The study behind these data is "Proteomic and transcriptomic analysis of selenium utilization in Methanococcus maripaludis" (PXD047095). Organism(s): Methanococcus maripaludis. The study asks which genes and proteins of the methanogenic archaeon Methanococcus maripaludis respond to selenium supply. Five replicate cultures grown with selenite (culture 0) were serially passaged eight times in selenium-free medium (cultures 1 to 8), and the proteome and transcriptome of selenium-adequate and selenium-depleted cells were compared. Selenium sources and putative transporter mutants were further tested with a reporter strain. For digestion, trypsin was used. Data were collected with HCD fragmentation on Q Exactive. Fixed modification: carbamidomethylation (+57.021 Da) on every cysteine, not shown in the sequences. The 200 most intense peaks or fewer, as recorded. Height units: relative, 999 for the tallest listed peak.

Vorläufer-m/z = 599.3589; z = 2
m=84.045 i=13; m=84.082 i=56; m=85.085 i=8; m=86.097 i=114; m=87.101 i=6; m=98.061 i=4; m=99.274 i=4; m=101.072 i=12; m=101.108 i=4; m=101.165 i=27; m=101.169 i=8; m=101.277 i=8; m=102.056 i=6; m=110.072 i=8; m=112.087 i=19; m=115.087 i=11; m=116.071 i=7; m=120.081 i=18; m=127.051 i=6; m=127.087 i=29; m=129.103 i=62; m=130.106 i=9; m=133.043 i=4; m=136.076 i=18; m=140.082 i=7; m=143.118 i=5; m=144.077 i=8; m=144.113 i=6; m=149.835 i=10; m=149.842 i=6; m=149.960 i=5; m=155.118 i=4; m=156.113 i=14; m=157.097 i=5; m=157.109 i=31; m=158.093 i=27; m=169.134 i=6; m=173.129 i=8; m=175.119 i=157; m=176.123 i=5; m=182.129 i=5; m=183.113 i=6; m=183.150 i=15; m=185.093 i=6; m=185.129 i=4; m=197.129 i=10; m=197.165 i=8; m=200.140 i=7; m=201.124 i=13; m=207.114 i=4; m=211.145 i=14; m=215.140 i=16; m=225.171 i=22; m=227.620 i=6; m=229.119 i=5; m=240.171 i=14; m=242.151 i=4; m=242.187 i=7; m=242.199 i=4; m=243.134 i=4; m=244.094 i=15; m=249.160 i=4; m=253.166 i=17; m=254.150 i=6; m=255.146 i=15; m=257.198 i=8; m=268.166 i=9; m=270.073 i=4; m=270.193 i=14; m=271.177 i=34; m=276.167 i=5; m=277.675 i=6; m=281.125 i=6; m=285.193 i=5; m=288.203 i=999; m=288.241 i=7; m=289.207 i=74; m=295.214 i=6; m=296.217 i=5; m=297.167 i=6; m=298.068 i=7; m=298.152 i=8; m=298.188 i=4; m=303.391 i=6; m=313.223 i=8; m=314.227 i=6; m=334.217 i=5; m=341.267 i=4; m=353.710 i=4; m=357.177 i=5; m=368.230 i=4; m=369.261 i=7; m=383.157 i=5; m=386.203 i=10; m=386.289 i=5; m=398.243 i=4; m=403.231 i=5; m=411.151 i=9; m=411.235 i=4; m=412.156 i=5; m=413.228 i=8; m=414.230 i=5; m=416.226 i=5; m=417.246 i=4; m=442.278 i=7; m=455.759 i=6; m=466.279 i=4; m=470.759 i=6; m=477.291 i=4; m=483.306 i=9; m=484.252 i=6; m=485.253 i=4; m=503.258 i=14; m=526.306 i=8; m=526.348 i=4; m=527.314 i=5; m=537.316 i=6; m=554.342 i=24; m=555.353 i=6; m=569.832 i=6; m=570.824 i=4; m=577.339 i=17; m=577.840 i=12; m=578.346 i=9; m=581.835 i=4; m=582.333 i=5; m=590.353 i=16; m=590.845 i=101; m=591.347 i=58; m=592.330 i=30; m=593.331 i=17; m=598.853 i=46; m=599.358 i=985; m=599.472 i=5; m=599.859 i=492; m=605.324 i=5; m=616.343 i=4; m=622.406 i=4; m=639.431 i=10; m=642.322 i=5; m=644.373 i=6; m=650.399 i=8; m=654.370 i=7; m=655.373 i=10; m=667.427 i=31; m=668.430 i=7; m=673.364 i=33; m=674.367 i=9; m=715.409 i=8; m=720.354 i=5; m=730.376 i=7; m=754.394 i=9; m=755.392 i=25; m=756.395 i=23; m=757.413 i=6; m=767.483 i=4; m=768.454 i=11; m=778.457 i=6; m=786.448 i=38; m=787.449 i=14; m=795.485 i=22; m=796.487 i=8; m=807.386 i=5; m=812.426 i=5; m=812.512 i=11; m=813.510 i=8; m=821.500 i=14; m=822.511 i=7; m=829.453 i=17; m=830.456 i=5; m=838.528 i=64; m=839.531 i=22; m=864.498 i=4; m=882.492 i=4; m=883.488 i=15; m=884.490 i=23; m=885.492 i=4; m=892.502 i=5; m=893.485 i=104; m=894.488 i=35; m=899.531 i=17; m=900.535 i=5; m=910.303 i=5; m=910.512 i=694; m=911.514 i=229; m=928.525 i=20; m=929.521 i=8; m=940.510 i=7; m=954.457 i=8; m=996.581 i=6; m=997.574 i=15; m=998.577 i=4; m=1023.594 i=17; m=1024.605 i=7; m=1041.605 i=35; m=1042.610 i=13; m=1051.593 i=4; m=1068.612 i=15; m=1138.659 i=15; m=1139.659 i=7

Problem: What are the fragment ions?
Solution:
m/z 175.119: y_1 +R
m/z 288.203: y_2 +I
m/z 403.231: y_3 +D
m/z 644.373: y_5 +LQ
m/z 715.409: y_6 +A
m/z 829.453: y_7 +N
m/z 928.525: y_8 +V
m/z 1041.605: y_9 +L
m/z 270.193: b_2 +RL
m/z 369.261: b_3 +V
m/z 483.306: b_4 +N
m/z 554.342: b_5 +A
m/z 277.675: b_5(2+)
m/z 667.427: b_6 +L
m/z 334.217: b_6(2+)
m/z 795.485: b_7 +Q
m/z 398.243: b_7(2+)
m/z 910.512: b_8 +D
m/z 455.759: b_8(2+)
m/z 1023.594: b_9 +I
m/z 157.109: y_1-18
m/z 158.093: y_1-17
m/z 271.177: y_2-17
m/z 386.203: y_3-17
m/z 812.426: y_7-17
m/z 253.166: b_2-17
m/z 466.279: b_4-17
m/z 537.316: b_5-17
m/z 650.399: b_6-17
m/z 778.457: b_7-17
m/z 892.502: b_8-18
m/z 893.485: b_8-17
m/z 242.199: a_2
m/z 341.267: a_3
m/z 526.348: a_5
m/z 639.431: a_6
m/z 590.353: p-18(2+)
m/z 590.845: p-17(2+)
m/z 599.358: p(2+)
m/z 185.129: internal AL
m/z 201.124: internal DI-28
m/z 229.119: internal DI
m/z 242.151: internal LQ
m/z 244.094: internal QD
m/z 357.177: internal LQD
m/z 84.045: imm Q-17
m/z 86.097: imm L/I
m/z 101.072: imm Q
m/z 112.087: imm R-17
m/z 87.101: imm L/I M+1
m/z 176.123: y_1 M+1
m/z 289.207: y_2 M+1
m/z 591.347: p-17(2+) M+1
m/z 599.859: p(2+) M+1
m/z 668.430: b_6 M+1
m/z 796.487: b_7 M+1
m/z 830.456: y_7 M+1
m/z 894.488: b_8-17 M+1
m/z 911.514: b_8 M+1
m/z 929.521: y_8 M+1
m/z 1024.605: b_9 M+1
m/z 1042.610: y_9 M+1

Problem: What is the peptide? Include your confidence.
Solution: RLVNALQDIR, 0.99

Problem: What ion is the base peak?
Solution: m/z 288.203: y_2, the last 2 residues (IR), charge 1+.

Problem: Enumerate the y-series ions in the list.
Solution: y1, y2, y3, y5, y6, y7, y8 and y9.

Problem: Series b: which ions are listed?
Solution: b2, b3, b4, b5, b6, b7, b8 and b9.